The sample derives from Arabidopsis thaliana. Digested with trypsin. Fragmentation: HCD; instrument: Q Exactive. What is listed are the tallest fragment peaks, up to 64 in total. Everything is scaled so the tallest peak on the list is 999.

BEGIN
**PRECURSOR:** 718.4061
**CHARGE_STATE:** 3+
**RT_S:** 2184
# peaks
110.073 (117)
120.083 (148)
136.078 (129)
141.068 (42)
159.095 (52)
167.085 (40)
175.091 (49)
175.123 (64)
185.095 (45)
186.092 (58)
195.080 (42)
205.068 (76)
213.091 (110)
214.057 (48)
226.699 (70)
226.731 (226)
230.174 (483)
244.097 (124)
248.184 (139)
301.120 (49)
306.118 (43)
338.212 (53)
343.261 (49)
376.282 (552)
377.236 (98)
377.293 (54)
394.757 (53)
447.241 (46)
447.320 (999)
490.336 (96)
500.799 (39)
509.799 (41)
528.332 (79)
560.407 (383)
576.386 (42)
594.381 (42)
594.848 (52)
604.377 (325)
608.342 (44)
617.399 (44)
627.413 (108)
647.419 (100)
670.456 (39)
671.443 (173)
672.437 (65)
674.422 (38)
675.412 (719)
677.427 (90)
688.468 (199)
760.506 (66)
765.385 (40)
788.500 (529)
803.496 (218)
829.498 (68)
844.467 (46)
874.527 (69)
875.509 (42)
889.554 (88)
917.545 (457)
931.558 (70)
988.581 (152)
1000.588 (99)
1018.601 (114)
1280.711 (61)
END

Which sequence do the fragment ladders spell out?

The precursor has m/z 718.4061 and charge 3+, which gives a neutral mass of 2152.196 Da.

y-ion ladder, read starting at the C-terminus, from H2O plus a proton (19.018):
y1 376.282: +357.264 = K(+229.16)
y2 447.320: +71.038 = A
y3 560.407: +113.087 = L/I
y4 688.468: +128.061 = Q
y5 803.496: +115.028 = D
y6 874.527: +71.031 = A
y7 931.558: +57.031 = G
y8 988.581: +57.023 = G
Final y -> MH+: 1164.62 = a gap of unknown composition

b series, read from the N-terminus, beginning at a proton (1.007):
b2 490.336: +489.329 = a gap that may be F + L/I, after taking off the terminal +229.16 (this step gives no order)
b3 604.377: +114.041 = N
b4 675.412: +71.035 = A
b5 788.500: +113.088 = L/I
b6 917.545: +129.045 = E
b7 1018.601: +101.056 = T

The complement of y 988.581 lies 147.03 from b 1018.601: M(+15.99)

What the steps support is {489.329}NALETM(+15.99)GGADQLAK(+229.16); they leave the rest open. L stands for leucine or isoleucine, which have the same mass.

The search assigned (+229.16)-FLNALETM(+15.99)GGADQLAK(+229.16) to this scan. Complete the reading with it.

- (+229.16)-FL: calculated 489.315, observed 489.329
Calculated mass 2152.160 Da; observed 2152.196 Da.

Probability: 99%
Peaks accounted for: 120.083 (imm F); 186.092 (int. NA); 205.068 (int. M(+15.99)G); 230.174 (whole tag); 244.097 (int. DQ); 301.120 (int. GGAD); 306.118 (int. TM(+15.99)G); 376.282 (y1); 447.320 (y2); 490.336 (b2); 560.407 (y3); 576.386 (a3); 604.377 (b3); 647.419 (a4); 670.456 (y4-H2O); 671.443 (y4-NH3); 672.437 (y4-NH3 iso1); 675.412 (b4); 688.468 (y4); 760.506 (a5); 788.500 (b5); 803.496 (y5); 874.527 (y6); 889.554 (a6); 917.545 (b6); 931.558 (y7); 988.581 (y8); 1000.588 (b7-H2O); 1018.601 (b7)